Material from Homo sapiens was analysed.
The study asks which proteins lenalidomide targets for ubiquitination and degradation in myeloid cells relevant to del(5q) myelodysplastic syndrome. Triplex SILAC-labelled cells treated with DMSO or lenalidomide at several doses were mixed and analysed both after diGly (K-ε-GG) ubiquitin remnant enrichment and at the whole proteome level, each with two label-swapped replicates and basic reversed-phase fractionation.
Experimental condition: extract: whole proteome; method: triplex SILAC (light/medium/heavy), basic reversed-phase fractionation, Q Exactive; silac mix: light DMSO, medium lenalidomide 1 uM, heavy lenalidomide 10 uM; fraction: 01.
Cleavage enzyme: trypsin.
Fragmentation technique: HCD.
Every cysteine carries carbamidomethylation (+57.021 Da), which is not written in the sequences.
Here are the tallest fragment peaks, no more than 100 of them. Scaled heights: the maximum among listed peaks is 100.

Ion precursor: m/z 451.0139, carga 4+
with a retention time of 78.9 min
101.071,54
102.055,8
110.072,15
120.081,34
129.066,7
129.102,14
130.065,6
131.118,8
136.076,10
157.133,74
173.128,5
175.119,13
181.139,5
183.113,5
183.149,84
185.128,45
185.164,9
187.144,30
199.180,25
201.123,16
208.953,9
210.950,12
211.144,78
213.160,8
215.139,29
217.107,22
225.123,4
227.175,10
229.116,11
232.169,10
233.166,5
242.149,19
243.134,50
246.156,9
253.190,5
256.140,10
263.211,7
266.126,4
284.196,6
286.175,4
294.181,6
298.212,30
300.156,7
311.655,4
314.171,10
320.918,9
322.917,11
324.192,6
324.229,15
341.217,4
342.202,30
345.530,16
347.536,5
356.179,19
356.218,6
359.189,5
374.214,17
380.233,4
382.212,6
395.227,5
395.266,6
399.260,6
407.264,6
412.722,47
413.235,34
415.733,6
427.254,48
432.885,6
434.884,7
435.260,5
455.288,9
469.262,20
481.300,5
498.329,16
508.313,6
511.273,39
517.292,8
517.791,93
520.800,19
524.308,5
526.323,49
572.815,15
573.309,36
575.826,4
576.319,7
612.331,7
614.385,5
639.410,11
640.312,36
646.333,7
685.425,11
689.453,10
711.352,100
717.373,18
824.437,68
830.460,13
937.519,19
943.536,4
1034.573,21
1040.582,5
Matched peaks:
mz,ion
175.119,y1
246.156,y2
374.214,y3
511.273,y4
256.140,y4^2+
640.312,y5
711.352,y6
356.179,y6^2+
824.437,y7
412.722,y7^2+
937.519,y8
469.262,y8^2+
1034.573,y9
517.791,y9^2+
345.530,y9^3+
185.128,b2
298.212,b3
427.254,b4
526.323,b5
639.410,b6
311.655,y5-18^2+
572.815,y10-18^2+
573.309,y10-17^2+
508.313,b5-18
157.133,a2
399.260,a4
498.329,a5
183.149,internal PL-28
185.164,internal VL-28
199.180,internal LI-28
201.123,internal EV-28
211.144,internal PL
213.160,internal VL
215.139,internal IE-28
225.123,internal IE-18
227.175,internal LI
229.116,internal EV
242.149,internal LQ
243.134,internal IE
266.126,internal HQ
314.171,internal IAE
324.192,internal IEV-18
324.229,internal PLI
341.217,internal VLQ
342.202,internal IEV
356.218,internal LIE
395.266,internal PLIA
455.288,internal LIEV
524.308,internal PLIAE
101.071,immonium Q
102.055,immonium E
110.072,immonium H
Top hit: ALIEVLQPLIAEHQAR - confident
PTMs: none; Elemental formula: C81H137N23O23; Mass error: +0.4 ppm; Matched intensity: 75%; Backbone bonds with an ion: 14 of 15; Protein match: Tryptophan--tRNA ligase, cytoplasmic (WARS1, P23381); Position in protein: 433-448; Order taken from the database: A1-L2